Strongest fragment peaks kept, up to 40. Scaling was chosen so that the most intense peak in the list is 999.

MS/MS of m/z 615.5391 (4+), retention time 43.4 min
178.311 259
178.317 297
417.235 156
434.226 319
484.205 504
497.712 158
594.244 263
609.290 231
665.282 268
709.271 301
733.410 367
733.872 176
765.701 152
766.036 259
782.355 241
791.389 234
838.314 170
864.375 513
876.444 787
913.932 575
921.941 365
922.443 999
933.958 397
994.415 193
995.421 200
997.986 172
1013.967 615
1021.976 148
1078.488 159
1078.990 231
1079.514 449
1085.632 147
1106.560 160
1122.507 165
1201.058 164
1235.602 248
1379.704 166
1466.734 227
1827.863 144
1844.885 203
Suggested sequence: VTSETVVRVPM[+15.9949]M[+15.9949]SREDQYHY
Reliability: 99%
Modifications: oxidation on M11 and oxidation on M12 | Mass error: +0.6 ppm | Intensity explained: 56% | Organism: Homo sapiens | Precursor neutral mass: 2458.127 Da | Residues the ladder does not order: V1-S3, T5-V7, R8-P10
Marked peaks:
434.226	c4
497.712	z7 2+
594.244	z4
709.271	z5
733.410	c7
733.872	c13 2+
765.701	c19 3+
766.036	c19 3+ isotope
838.314	z6
864.375	z13 2+
876.444	c15 2+
933.958	c16 2+
994.415	z7
995.421	z7+H
997.986	c17 2+
1013.967	z16 2+
1021.976	y16 2+
1078.488	z17 2+
1078.990	z17 2+ isotope
1079.514	c18 2+
1085.632	c10
1379.704	c12
1466.734	c13

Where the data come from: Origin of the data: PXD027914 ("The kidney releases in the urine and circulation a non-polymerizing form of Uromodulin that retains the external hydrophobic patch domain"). The analysed material came from Homo sapiens. Experimental condition: method: Orbitrap Fusion Lumos, chymotrypsin digest, EThcD. Proteolytic enzyme: chymotrypsin. Peptide fragmentation: EThcD.